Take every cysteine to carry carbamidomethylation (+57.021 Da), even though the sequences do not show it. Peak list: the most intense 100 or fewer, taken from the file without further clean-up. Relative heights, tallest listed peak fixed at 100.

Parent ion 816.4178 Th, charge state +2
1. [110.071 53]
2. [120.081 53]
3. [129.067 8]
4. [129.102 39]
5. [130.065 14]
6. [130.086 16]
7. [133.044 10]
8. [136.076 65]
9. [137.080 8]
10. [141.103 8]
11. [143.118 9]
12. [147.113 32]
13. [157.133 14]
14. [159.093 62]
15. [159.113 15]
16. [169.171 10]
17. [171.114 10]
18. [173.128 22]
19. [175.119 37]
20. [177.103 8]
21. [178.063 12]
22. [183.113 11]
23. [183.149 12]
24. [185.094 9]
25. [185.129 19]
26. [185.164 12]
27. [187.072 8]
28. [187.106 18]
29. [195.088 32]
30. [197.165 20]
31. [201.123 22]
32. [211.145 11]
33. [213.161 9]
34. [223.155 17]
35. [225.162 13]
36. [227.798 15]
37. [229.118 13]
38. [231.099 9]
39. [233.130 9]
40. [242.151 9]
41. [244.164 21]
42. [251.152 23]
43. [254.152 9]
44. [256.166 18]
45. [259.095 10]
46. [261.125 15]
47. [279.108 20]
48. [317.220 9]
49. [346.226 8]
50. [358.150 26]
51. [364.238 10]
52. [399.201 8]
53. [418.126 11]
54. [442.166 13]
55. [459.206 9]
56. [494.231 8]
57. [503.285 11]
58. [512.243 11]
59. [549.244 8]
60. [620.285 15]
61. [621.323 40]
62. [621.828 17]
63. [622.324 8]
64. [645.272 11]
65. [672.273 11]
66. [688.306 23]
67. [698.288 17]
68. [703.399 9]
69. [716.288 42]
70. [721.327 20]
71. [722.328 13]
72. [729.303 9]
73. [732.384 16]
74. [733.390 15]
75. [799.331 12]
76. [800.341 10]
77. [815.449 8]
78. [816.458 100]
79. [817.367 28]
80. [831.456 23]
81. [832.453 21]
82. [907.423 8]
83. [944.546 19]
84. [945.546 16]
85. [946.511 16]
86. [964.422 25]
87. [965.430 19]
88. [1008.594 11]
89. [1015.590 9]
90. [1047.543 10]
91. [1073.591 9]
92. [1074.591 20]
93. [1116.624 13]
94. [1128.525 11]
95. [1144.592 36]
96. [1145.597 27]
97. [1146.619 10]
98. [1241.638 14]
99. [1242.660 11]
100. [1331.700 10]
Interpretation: EEWATAIQTVADGLK
Conf.: 0.99
Runners-up: none
Elemental formula: C72H114N18O25
Precursor mass error: +0.5 ppm
Matched intensity: 18%
Taxon: Mus musculus
Observed mass: 1630.821 Da
What each peak is:
- 129.102: y1-H2O
- 130.086: y1-NH3
- 147.113: y1
- 159.093: immonium W
- 231.099: a2
- 259.095: b2
- 317.220: y3
- 503.285: y5
- 688.306: b6
- 703.399: y7
- 831.456: y8
- 832.453: y8 M+1
- 944.546: y9
- 945.546: y9 M+1
- 1015.590: y10
- 1116.624: y11

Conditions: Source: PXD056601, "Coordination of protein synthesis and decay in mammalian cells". This sample is of Mus musculus origin. The sample was digested using trypsin. Fragmentation was carried out by HCD, with Orbitrap Exploris 480 as the instrument.